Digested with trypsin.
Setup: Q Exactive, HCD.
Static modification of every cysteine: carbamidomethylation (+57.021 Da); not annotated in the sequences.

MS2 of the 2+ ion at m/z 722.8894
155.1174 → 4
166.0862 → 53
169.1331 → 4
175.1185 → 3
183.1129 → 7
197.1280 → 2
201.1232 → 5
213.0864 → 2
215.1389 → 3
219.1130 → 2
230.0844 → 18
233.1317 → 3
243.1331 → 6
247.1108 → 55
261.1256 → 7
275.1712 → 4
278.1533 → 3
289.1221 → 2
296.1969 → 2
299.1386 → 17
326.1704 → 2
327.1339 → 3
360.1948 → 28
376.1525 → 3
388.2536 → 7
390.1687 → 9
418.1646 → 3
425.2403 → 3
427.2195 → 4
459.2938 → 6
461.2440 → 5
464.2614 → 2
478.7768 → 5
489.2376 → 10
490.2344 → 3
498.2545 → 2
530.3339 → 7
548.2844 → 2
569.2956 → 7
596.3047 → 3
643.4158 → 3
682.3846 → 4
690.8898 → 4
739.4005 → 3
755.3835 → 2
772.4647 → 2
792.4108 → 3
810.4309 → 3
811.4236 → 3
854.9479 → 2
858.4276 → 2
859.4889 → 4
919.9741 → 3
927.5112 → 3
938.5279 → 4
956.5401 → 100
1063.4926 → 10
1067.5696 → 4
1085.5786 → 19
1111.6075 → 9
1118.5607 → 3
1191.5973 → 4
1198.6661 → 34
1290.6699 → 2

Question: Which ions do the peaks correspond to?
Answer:
183.1129  b2-CH4SO
201.1232  y2-NH3
215.1389  internal-LE-CO
219.1130  a2
233.1317  internal-M[Oxidation]L-CO
243.1331  internal-LE
247.1108  b2
261.1256  internal-M[Oxidation]L
275.1712  y3
296.1969  b3-CH4SO
360.1948  b3
388.2536  y4
390.1687  internal-M[Oxidation]LE
425.2403  b4-CH4SO
427.2195  internal-LEPS
459.2938  y5
461.2440  a4
478.7768  y10++
489.2376  b4
498.2545  internal-PSEIA
530.3339  y6
569.2956  internal-PSEIAA
643.4158  y7
690.8898  precursor-CH4SO++
772.4647  y8
859.4889  y9
938.5279  y10-H2O
956.5401  y10
1067.5696  y11-H2O
1085.5786  y11
1198.6661  y12

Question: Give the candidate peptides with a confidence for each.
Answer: VM[Oxidation]LEPSEIAALGAK 0.99

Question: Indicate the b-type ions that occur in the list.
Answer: b2, b3 and b4.